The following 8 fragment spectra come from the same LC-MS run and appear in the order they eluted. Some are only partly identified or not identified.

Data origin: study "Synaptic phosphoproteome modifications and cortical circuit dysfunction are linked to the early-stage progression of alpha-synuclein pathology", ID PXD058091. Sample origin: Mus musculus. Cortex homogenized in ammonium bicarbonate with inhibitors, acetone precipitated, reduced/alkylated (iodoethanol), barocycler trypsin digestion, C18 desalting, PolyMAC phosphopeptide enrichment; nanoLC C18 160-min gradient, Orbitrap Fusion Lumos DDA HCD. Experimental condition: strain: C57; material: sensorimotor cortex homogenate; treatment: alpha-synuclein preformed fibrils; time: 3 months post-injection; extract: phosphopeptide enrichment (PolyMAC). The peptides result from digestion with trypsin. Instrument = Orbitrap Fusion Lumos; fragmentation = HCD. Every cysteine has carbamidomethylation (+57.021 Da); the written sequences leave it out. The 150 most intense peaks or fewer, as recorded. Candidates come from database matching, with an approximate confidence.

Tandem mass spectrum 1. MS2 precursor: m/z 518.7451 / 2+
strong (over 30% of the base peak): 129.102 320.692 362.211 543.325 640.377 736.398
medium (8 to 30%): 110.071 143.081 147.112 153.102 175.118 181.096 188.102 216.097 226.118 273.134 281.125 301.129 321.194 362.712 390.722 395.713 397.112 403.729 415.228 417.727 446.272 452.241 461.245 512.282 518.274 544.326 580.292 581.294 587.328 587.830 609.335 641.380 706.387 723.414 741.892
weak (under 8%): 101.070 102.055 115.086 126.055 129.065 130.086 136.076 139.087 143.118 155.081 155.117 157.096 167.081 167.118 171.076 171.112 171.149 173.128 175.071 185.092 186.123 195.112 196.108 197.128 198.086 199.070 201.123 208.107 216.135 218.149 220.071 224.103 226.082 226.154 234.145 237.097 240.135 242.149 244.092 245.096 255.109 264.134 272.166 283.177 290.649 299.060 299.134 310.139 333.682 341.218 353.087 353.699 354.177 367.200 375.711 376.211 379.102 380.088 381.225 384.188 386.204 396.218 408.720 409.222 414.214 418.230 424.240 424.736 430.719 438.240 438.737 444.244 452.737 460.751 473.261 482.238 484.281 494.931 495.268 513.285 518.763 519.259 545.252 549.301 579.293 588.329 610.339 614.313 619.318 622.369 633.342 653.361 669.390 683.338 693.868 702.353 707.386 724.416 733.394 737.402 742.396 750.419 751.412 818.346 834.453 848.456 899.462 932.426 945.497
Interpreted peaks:
- 175.118: y1 +R
- 446.272: y4 +SLA
- 543.325: y5 +P
- 272.166: y5++
- 640.377: y6 +P
- 320.692: y6++
- 216.097: b2 +NT
- 397.112: b3 +T[Phospho]
- 622.369: y6-H2O
- 723.414: y7-H3PO4
- 362.211: y7-H3PO4++
- 198.086: b2-H2O
- 199.070: b2-NH3
- 299.134: b3-H3PO4
- 379.102: b3-H2O
- 380.088: b3-NH3
- 188.102: a2
- 321.194: y6++ M+1
- 362.712: y7-H3PO4++ M+1
- 544.326: y5 M+1
- 641.380: y6 M+1
- 724.416: y7-H3PO4 M+1
Putative IDs: {"NTT[Phospho]PPSLAR": "99%"}
Chemical formula: C40H70N13O17P | Cleavages seen: 5 of 8 | Protein's organism: Mus musculus | Order not shown by the fragments: N1-T2, S6-A8

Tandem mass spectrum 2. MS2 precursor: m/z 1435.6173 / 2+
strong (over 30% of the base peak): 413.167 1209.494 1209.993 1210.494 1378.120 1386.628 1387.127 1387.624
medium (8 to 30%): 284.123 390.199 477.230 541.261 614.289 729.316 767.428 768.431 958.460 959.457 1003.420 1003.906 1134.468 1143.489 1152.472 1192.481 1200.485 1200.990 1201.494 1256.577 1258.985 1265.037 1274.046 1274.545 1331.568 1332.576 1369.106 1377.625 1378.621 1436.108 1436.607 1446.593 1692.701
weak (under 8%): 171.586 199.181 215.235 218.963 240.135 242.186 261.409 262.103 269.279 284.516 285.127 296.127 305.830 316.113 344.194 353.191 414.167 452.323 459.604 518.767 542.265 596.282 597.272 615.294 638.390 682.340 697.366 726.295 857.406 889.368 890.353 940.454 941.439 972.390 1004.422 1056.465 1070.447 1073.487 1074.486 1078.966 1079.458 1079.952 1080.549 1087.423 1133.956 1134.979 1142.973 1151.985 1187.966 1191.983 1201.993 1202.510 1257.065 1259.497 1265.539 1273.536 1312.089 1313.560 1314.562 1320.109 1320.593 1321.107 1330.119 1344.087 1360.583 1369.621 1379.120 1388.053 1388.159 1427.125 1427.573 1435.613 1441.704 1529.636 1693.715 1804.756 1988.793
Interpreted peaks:
- 262.103: y2 +QD
- 390.199: y3 +K
- 477.230: y4 +S
- 614.289: y5 +H
- 729.316: y6 +D
- 857.406: y7 +K
- 958.460: y8 +T
- 1073.487: y9 +D
- 1331.568: y11 +EE
- 1446.593: y12 +D
- 452.323: b4
- 638.390: b6 +GE
- 767.428: b7 +E
- 1080.549: b10 +PSE
- 1369.106: b23++
- 596.282: y5-H2O
- 940.454: y8-H2O
- 941.439: y8-NH3
- 1056.465: y9-NH3
- 1313.560: y11-H2O
- 1529.636: y13-H3PO4
- 1692.701: y14-H3PO4
- 1003.420: y17-H3PO4++
- 1209.494: y21-H3PO4++
- 1273.536: y22-H3PO4++
- 1320.109: b23-H3PO4++
- 1360.583: b23-NH3++
- 199.181: a2
- 1386.628: prec-H3PO4++
- 1435.613: prec++
- 284.123: int. PGE
- 316.113: int. GEE
- 344.194: int. SKQ
- 353.191: int. HSK
- 413.167: int. PGEE
- 285.127: int. PGE M+1
- 414.167: int. PGEE M+1
- 615.294: y5 M+1
- 768.431: b7 M+1
- 959.457: y8 M+1
- 1074.486: y9 M+1
- 1209.993: y21-H3PO4++ M+1
- 1210.494: y21-H3PO4++ M+2
- 1274.046: y22-H3PO4++ M+1
- 1274.545: y22-H3PO4++ M+2
- 1314.562: y11-H2O M+1
- 1332.576: y11 M+1
- 1387.127: prec-H3PO4++ M+1
- 1387.624: prec-H3PO4++ M+2
- 1436.108: prec++ M+1
- 1436.607: prec++ M+2
- 1693.715: y14-H3PO4 M+1
Putative IDs: {"LLKPGEEPSEYT[Phospho]DEEDTKDHSKQD": "95%", "LLKPGEEPS[Phospho]EYTDEEDTKDHSKQD": "5%"}
Localization is not certain.
Chemical formula: C117H181N30O52P | Cleavages seen: 15 of 23 | Protein's organism: Mus musculus | Order not shown by the fragments: L1-P4, G5-E6, P8-E10, Y11-T12

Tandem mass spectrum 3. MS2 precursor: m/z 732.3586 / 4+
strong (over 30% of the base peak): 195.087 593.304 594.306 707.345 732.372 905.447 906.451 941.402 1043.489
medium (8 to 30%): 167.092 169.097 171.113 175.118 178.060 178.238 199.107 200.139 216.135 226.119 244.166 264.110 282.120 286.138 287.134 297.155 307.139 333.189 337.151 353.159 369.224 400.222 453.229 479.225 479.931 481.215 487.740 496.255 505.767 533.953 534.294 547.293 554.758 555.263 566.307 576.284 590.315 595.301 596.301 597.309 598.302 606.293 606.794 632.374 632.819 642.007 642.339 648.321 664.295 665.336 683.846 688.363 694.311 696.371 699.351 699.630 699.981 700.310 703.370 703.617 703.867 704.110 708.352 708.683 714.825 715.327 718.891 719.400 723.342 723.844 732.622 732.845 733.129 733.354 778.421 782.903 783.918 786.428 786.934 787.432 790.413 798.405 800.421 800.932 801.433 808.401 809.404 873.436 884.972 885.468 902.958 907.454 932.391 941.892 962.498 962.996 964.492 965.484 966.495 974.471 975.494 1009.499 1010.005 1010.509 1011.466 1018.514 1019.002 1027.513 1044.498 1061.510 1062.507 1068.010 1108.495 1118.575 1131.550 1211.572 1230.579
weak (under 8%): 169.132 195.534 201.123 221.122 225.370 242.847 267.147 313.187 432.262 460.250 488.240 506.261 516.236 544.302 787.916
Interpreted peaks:
- 175.118: y1 +R
- 333.189: y3 +GT
- 496.255: y4 +Y
- 593.304: y5 +P
- 297.155: y5++
- 707.345: y6 +N
- 808.401: y7 +T
- 905.447: y8 +P
- 453.229: y8++
- 664.295: y12++
- 1131.550: y20++
- 195.087: b2 +GH
- 282.120: b3 +S
- 353.159: b4 +A
- 481.215: b5 +Q
- 665.336: b7 +IA
- 718.891: b14++
- 800.421: b15++ +Y
- 533.953: b15+++
- 566.307: b16+++ +P
- 479.225: y4-NH3
- 974.471: y9-H3PO4
- 487.740: y9-H3PO4++
- 1061.510: y10-H3PO4
- 1018.514: y19-H3PO4++
- 264.110: b3-H2O
- 576.284: b6-H2O
- 648.321: b7-NH3
- 962.498: b19-H3PO4++
- 1118.575: b22-H3PO4++
- 167.092: a2
- 169.097: int. PA
- 171.113: int. PT-CO
- 199.107: int. PT
- 200.139: int. AK
- 287.134: int. SAQ
- 313.187: int. AQI
- 400.222: int. SAQI
- 488.240: y9-H3PO4++ M+1
- 594.306: y5 M+1
- 708.352: y6 M+1
- 809.404: y7 M+1
- 906.451: y8 M+1
- 907.454: y8 M+2
- 962.996: b19-H3PO4++ M+1
- 1062.507: y10-H3PO4 M+1
Putative IDs: {"GHSAQIAKPVRPGHYPASS[Phospho]PTNPYGTR": "98%"}
Chemical formula: C125H193N40O40P | Cleavages seen: 15 of 26 | Protein's organism: Mus musculus | Order not shown by the fragments: G1-H2, I6-A7, K8-H14, A17-S19, G25-T26

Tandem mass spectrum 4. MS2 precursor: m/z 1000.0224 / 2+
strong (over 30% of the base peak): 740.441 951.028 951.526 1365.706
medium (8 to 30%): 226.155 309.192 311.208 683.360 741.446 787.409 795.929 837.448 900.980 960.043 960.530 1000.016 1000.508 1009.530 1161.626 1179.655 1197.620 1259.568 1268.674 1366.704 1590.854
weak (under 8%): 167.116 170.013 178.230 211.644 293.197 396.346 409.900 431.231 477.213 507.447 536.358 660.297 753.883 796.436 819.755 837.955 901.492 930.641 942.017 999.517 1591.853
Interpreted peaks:
- 431.231: y3 +QQR
- 740.441: y6 +PLV
- 1009.530: y9 +GPD
- 1197.620: y11 +ST
- 1268.674: y12 +A
- 1365.706: y13 +P
- 683.360: y13++
- 1590.854: y15 +PK
- 795.929: y15++
- 837.448: y7-H2O
- 787.409: y15-NH3++
- 311.208: b3-H3PO4
- 536.358: b5-H3PO4
- 1161.626: b12-H3PO4
- 951.028: prec-H3PO4++
- 1000.016: prec++
- 226.155: int. PK
- 741.446: y6 M+1
- 796.436: y15++ M+1
- 951.526: prec-H3PO4++ M+1
- 1366.704: y13 M+1
- 1591.853: y15 M+1
Putative IDs: {"KVT[Phospho]PKPASTGPDPLVQQR": "90%"}
Chemical formula: C84H144N25O29P | Cleavages seen: 7 of 17 | Protein's organism: Mus musculus | Order not shown by the fragments: K1-T3, P4-K5, S8-T9, G10-D12, P13-V15, Q16-R18

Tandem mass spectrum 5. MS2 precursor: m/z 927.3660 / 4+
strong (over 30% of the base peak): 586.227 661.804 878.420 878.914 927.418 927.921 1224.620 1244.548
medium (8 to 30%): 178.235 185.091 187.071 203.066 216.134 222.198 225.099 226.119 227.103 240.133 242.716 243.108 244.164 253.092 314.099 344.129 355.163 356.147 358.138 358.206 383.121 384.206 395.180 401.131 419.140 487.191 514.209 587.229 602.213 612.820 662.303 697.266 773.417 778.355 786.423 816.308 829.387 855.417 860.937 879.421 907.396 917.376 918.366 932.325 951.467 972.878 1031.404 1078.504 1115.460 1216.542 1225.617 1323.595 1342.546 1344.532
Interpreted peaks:
- 243.108: y2 +HS
- 358.138: y3 +D
- 586.227: y5 +PM
- 816.308: y7 +TE
- 917.376: y8 +T
- 1031.404: y9 +N
- 216.134: b2 +SK
- 786.423: b7
- 1342.546: b11
- 225.099: y2-H2O
- 697.266: y6-H2O
- 1344.532: y12-H2O
- 855.417: b8-H3PO4
- 1244.548: b11-H3PO4
- 344.129: int. PMD
- 356.147: int. EEP
- 602.213: int. PEEMD
- 587.229: y5 M+1
Putative IDs: {"SKAQKENS[Phospho]MEEPEEMDSQDAETTNTTEPMDHS": "75%", "S[Phospho]KAQKENSMEEPEEMDSQDAETTNTTEPMDHS": "5%"}
Localization is not certain.
Protein's organism: Mus musculus

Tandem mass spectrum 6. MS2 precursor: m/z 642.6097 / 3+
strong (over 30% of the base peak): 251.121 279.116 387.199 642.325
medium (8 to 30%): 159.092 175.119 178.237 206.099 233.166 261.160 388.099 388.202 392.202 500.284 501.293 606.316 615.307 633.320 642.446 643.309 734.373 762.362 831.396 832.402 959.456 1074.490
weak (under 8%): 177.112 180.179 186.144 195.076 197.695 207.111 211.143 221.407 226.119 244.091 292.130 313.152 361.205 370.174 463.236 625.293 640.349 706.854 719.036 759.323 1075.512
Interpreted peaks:
- 175.119: y1 +R
- 387.199: y3 +PD
- 500.284: y4 +I
- 615.307: y5 +D
- 279.116: b2 +MF
- 392.202: b3 +L
- 463.236: b4 +A
- 370.174: y3-NH3
- 831.396: y7-H3PO4
- 959.456: y8-H3PO4
- 1074.490: y9-H3PO4
- 251.121: a2
- 211.143: int. IP
- 233.166: int. FL-CO
- 244.091: int. QD
- 261.160: int. FL
- 292.130: int. YQ
- 388.202: y3 M+1
- 832.402: y7-H3PO4 M+1
Putative IDs: {"MFLAYQDQS[Phospho]FDIPDR": "99%"}
Chemical formula: C83H121N20O29PS | Cleavages seen: 7 of 14 | Order not shown by the fragments: M1-F2, Y5-F10, P13-D14

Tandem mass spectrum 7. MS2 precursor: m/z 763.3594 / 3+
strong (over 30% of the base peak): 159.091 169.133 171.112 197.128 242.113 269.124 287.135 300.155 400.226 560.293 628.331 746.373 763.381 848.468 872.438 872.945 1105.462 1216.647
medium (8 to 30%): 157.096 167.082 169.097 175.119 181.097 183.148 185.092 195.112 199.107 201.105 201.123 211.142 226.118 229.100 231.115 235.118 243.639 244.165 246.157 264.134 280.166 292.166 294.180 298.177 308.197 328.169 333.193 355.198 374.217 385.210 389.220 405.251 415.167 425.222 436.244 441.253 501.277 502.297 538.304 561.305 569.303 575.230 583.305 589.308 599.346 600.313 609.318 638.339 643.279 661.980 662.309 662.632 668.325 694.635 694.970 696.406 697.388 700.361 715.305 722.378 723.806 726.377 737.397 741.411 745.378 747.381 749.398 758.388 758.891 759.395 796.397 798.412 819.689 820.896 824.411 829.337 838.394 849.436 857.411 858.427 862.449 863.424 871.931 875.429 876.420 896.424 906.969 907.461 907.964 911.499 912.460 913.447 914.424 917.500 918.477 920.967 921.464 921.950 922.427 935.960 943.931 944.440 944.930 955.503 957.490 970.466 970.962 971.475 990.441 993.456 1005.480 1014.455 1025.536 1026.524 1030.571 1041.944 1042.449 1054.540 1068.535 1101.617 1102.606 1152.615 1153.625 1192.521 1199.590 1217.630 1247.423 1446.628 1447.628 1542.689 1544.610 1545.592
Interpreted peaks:
- 175.119: y1 +R
- 246.157: y2 +A
- 374.217: y3 +Q
- 560.293: y4 +W
- 746.373: y5 +W
- 875.429: y6 +E
- 990.441: y7 +D
- 1105.462: y8 +D
- 798.412: b7
- 911.499: b8 +I
- 1025.536: b9 +N
- 1542.689: b14
- 857.411: y6-H2O
- 583.305: b11-H2O++
- 159.091: imm. W
- 747.381: y5 M+1
Putative IDs: {"YGDILHVINASDDEWWQAR": "99%"}
Chemical formula: C103H146N28O32 | Cleavages seen: 11 of 18 | Order not shown by the fragments: Y1-V7, A10-S11

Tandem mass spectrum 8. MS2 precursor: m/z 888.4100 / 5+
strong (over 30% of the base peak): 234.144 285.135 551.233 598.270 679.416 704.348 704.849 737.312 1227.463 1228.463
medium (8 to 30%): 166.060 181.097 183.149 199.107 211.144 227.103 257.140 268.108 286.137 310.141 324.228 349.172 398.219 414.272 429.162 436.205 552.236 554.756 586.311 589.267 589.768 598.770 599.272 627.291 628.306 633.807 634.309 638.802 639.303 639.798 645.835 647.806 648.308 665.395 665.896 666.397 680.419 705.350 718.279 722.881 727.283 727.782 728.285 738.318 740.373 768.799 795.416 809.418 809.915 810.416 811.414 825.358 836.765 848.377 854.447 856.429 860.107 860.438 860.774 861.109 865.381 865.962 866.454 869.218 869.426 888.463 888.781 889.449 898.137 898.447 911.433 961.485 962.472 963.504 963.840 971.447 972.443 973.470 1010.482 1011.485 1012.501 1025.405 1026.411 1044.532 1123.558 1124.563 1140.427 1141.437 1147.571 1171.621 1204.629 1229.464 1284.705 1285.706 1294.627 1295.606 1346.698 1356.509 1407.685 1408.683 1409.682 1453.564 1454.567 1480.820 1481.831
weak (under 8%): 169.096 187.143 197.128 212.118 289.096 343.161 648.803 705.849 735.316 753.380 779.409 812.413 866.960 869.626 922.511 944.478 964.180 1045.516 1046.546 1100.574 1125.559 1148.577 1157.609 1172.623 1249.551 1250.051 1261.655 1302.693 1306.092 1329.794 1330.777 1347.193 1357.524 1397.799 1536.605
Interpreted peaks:
- 234.144: y2 +SK
- 349.172: y3 +D
- 436.205: y4 +S
- 551.233: y5 +D
- 737.312: y6 +W
- 865.381: y7 +Q
- 1025.405: y8 +C
- 1140.427: y9 +D
- 1227.463: y10 +S
- 1356.509: y11 +E
- 1453.564: y12 +P
- 727.283: y12++
- 285.135: b2 +FH
- 398.219: b3 +L
- 627.291: b5 +ND
- 740.373: b6 +L
- 971.447: b8 +AC
- 554.756: b9++ +H
- 598.270: b10++ +S
- 647.806: b11++ +V
- 1407.685: b12 +L
- 704.348: b12++
- 809.418: b14++ +PL
- 865.962: b15++ +L
- 922.511: b16++ +L
- 860.107: b23+++
- 718.279: y12-H2O++
- 1536.605: y13-H3PO4
- 768.799: y13-H3PO4++
- 589.267: b10-H2O++
- 638.802: b11-H2O++
- 639.303: b11-NH3++
- 257.140: a2
- 183.149: int. LP-CO
- 199.107: int. PE-CO
- 211.144: int. LP
- 227.103: int. PE
- 289.096: int. CQ
- 324.228: int. LPL
- 343.161: int. LND
- 429.162: int. PESD
- 286.137: b2 M+1
- 552.236: y5 M+1
- 589.768: b10-H2O++ M+1
- 598.770: b10++ M+1
- 599.272: b10++ M+2
- 639.798: b11-NH3++ M+1
- 648.308: b11++ M+1
- 648.803: b11++ M+2
- 704.849: b12++ M+1
- 705.350: b12++ M+2
- 705.849: b12++ M+3
- 727.782: y12++ M+1
- 728.285: y12++ M+2
- 738.318: y6 M+1
- 809.915: b14++ M+1
- 810.416: b14++ M+2
- 860.438: b23+++ M+1
- 860.774: b23+++ M+2
- 861.109: b23+++ M+3
- 972.443: b8 M+1
- 1026.411: y8 M+1
- 1141.437: y9 M+1
- 1228.463: y10 M+1
- 1229.464: y10 M+2
- 1408.683: b12 M+1
- 1409.682: b12 M+2
- 1454.567: y12 M+1
Putative IDs: {"FHLNDLACHSVLPLLLTSSHHNALLT[Phospho]PESDCQWDSDSK": "85%", "FHLNDLACHSVLPLLLTS[Phospho]SHHNALLTPESDCQWDSDSK": "5%", "FHLNDLACHSVLPLLLTSS[Phospho]HHNALLTPESDCQWDSDSK": "5%"}
Localization is not certain.
Chemical formula: C189H290N53O65PS2 | Cleavages seen: 24 of 37 | Protein's organism: Mus musculus | Order not shown by the fragments: F1-H2, N4-D5, A7-C8, P13-L14, T17-A23, L24-T26, S37-K38